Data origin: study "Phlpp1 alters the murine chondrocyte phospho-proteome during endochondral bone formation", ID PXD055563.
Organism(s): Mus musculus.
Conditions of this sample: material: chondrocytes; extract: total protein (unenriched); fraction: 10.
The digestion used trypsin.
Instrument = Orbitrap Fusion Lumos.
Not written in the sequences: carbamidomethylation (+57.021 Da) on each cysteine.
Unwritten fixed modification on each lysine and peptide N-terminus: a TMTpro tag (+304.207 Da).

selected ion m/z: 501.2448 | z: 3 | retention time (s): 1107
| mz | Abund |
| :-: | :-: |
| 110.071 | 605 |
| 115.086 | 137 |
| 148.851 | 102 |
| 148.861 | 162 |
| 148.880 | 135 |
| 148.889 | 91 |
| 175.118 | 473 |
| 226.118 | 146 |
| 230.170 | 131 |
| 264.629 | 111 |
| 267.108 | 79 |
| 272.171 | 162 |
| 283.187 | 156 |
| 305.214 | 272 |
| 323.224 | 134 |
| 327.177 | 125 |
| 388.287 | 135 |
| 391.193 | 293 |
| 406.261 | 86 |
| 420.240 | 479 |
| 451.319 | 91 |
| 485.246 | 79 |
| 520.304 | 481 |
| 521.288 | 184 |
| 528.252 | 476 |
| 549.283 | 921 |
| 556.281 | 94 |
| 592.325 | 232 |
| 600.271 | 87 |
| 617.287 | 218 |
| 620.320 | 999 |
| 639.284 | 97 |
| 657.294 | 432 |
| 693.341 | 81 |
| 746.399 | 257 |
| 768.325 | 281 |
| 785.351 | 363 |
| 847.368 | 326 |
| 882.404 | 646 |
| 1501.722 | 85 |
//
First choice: DEAPQEHSER, secure, 99%
Mods: only the fixed ones
Elemental formula: C55[13C]7H97N17[15N]2O24
Calculated monoisotopic mass: 1500.7129 Da
Precursor error: -0.2 ppm
Bonds covered: 8 of 9
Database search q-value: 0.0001
Protein: Nuclear receptor-interacting protein 1 (Nrip1, Q8CBD1)
Residues: 736-745
Taxon: Mus musculus
Neutral mass: 1500.713 Da
Order not shown by the fragments: S8-E9
Explained peaks:
ion	m/z
H immonium	110.071
y(1)+	175.118
internal-PQ	226.118
y(4)++	264.629
internal-EH	267.108
intact tag	305.214
y(3)+	391.193
b(1)+	420.240
a(2)+	521.288
y(4)+	528.252
b(2)+	549.283
a(3)+	592.325
b(3)+	620.320
y(5)-H2O+	639.284
y(5)+	657.294
y(6)-NH3+	768.325
y(6)+	785.351
y(7)+	882.404
precursor+	1501.722